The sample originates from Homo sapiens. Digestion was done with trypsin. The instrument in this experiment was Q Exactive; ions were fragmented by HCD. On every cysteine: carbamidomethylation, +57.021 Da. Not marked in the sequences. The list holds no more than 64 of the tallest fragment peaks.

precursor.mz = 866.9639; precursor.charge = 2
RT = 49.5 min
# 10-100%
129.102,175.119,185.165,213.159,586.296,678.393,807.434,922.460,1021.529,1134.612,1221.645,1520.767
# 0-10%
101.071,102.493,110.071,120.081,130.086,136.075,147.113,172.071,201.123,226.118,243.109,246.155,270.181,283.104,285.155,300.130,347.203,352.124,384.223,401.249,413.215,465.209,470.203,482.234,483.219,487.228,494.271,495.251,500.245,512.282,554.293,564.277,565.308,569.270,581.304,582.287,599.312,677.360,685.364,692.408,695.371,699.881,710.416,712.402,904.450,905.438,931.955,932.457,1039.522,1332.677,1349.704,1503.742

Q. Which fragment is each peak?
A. 175.119 [y1] | 246.155 [y2] | 347.203 [y3] | 494.271 [y4] | 565.308 [y5] | 678.393 [y6] | 807.434 [y7] | 922.460 [y8] | 1021.529 [y9] | 1134.612 [y10] | 1221.645 [y11] | 1349.704 [y12] | 1520.767 [y14] | 213.159 [b2] | 270.181 [b3] | 384.223 [b4] | 512.282 [b5] | 599.312 [b6] | 712.402 [b7] | 904.450 [y8-18] | 905.438 [y8-17] | 1332.677 [y12-17] | 1503.742 [y14-17] | 495.251 [b5-17] | 581.304 [b6-18] | 582.287 [b6-17] | 695.371 [b7-17] | 185.165 [a2] | 172.071 [int. GN] | 201.123 [int. SL] | 243.109 [int. NQ] | 285.155 [int. IGN] | 300.130 [int. GNQ] | 413.215 [int. IGNQ] | 101.071 [imm(Q)] | 120.081 [imm(F)]

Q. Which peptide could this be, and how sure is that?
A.
- VIGNQSLVN(deam)ELAFTAR: very high, 99%